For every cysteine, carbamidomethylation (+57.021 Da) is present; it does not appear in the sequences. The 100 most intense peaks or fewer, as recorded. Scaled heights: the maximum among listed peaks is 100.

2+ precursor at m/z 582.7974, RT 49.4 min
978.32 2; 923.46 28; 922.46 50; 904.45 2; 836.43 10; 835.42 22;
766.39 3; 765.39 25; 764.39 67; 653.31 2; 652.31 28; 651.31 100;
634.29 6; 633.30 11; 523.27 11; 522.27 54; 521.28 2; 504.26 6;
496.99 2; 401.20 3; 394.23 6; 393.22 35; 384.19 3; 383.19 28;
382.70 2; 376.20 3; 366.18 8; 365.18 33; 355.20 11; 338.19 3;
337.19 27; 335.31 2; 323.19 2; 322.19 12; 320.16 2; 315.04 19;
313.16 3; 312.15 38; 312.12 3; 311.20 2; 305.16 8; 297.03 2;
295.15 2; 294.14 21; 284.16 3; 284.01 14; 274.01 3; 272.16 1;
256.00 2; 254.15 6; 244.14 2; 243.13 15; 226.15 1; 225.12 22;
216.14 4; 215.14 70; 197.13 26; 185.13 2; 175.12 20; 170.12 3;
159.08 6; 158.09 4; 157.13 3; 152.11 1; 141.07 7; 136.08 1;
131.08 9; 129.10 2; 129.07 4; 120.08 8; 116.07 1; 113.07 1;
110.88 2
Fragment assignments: 175.12 (y1); 322.19 (y2); 393.22 (y3); 522.27 (y4); 651.31 (y5); 764.39 (y6); 382.70 (y6 2+); 835.42 (y7); 922.46 (y8); 243.13 (b2); 401.20 (b4); 158.09 (y1-NH3); 305.16 (y2-NH3); 376.20 (y3-NH3); 504.26 (y4-H2O); 633.30 (y5-H2O); 904.45 (y8-H2O); 225.12 (b2-H2O); 312.15 (b3-H2O); 383.19 (b4-H2O); 215.14 (a2); 131.08 (int. SA-CO); 141.07 (int. SA-H2O); 157.13 (int. AL-CO); 159.08 (int. SA); 185.13 (int. AL); 254.15 (int. LSA-H2O); 272.16 (int. LSA); 120.08 (imm F); 216.14 (a2 13C); 244.14 (b2 13C); 313.16 (b3-H2O 13C); 384.19 (b4-H2O 13C); 394.23 (y3 13C); 523.27 (y4 13C); 652.31 (y5 13C); 653.31 (y5 13C2); 765.39 (y6 13C); 766.39 (y6 13C2); 836.43 (y7 13C); 923.46 (y8 13C)
Best hit: ELSALEEAFR (99%)
Mods: none | Matched intensity: 78% | Protein match: Tubulin polymerization-promoting protein (TPPP, O94811) | Location: 47-56 | Observed mass: 1163.580 Da

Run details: The sample is from Homo sapiens. Spectra were acquired by HCD fragmentation.